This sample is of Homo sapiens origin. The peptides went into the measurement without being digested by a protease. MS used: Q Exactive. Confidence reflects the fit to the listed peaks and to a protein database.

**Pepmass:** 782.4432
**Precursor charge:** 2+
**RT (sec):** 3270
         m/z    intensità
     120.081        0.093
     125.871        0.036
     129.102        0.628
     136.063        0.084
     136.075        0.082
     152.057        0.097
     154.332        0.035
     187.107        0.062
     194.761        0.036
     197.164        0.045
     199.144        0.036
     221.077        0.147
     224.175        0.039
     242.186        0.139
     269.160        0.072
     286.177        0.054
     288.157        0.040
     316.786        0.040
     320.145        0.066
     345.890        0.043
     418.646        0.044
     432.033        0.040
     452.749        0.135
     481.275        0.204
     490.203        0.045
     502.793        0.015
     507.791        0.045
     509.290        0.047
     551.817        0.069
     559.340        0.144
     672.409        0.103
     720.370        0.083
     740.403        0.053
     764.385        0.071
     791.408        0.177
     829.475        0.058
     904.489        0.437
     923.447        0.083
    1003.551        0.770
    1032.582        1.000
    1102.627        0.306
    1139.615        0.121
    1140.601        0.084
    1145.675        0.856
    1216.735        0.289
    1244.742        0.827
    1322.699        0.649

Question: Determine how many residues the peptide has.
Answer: 15 residues.

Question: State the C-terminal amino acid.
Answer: That is aspartate (D).

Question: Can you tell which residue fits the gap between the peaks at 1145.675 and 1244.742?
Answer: The separation is 99.067, consistent with valine (V) at residue mass 99.068.

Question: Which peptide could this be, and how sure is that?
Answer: KLPSVEGLHAIVVSD (prob. 99%)

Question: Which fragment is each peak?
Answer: 221.08 is y2; 320.15 is y3; 740.40 is y7; 1322.70 is y13; 242.19 is b2; 481.28 is b9^2+; 1032.58 is b10; 1145.68 is b11; 1244.74 is b12; 672.41 is b13^2+; 224.18 is b2-H2O; 507.79 is b10-H2O^2+; 187.11 is int SV; 199.14 is int VV; 286.18 is int VVS

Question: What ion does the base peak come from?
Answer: Peak at m/z 1032.582, assigned b10: the first 10 residues (KLPSVEGLHA), charge 1+.

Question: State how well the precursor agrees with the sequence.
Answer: Referenced to the computed m/z of 782.4407, the error is +3.2 ppm.